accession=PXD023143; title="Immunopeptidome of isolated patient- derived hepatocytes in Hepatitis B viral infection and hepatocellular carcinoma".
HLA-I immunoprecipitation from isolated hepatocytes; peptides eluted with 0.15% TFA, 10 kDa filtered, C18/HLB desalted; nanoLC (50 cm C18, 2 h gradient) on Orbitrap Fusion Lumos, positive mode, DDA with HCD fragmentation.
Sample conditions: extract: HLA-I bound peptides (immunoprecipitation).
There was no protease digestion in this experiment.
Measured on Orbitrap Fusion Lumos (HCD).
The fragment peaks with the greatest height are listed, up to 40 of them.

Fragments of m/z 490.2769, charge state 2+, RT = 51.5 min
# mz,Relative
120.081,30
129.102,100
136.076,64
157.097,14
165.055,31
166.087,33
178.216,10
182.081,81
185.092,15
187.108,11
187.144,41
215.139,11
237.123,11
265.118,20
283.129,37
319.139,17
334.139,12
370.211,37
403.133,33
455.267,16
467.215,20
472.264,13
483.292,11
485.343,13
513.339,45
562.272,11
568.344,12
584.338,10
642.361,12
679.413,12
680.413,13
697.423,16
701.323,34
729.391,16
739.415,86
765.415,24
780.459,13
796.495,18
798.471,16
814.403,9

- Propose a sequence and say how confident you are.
  TLKGLPSTY (0.98)

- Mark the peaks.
  y1 182.081; y2 283.129; y4 467.215; y7 765.415; b2 215.139; b5 513.339; b7 697.423; b8 798.471; y2-H2O 265.118; b7-H2O 679.413; b8-H2O 780.459; a2 187.144; a5 485.343; imm. Y 136.076

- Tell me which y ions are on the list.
  y1, y2, y4 and y7.

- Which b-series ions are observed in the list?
  b2, b5, b7 and b8.

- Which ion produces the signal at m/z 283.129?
  What appears at m/z 283.129 is y2, namely the last 2 residues (TY), charge 1+.